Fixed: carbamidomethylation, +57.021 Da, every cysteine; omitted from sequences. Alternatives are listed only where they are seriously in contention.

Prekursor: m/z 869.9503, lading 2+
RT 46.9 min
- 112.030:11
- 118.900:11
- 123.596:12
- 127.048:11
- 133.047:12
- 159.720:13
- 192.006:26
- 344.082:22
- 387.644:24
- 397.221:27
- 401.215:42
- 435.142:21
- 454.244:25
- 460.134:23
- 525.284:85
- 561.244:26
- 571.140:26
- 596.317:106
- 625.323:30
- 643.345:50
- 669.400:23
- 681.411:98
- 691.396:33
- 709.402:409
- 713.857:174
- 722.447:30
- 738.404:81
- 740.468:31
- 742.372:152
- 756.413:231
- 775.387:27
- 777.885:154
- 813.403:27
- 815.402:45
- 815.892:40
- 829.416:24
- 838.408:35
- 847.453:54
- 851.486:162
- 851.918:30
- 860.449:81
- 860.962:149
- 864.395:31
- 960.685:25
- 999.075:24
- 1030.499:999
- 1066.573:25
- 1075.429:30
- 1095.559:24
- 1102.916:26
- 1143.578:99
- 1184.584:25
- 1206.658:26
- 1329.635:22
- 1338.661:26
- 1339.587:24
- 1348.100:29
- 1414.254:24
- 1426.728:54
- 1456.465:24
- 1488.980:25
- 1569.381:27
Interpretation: LAAGPWLPGTLTCPER (firm, 99%)
Chemical formula: C78H123N21O22S
Monoisotopic mass: 1737.8872 Da
Precursor neutral mass: 1737.886 Da
Stretches of unproven order: P5-W6, P8-T10, L11-T12, P14-R16
Assigned peaks: y(3) 401.215; y(4) 561.244; y(6) 775.387; y(9) 1030.499; y(10) 1143.578; y(12) 1426.728; y(12) 2+ 713.857; y(13) 2+ 742.372; y(14) 2+ 777.885; y(15) 2+ 813.403; b(6) 596.317; b(7) 709.402; b(13) 1338.661; b(7)-H2O 691.396; a(7) 681.411; PWL internal 397.221; GPWL internal 454.244

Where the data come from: Recorded for this sample: run type: standard. Spectra were acquired by HCD fragmentation. Material: synthetic peptides.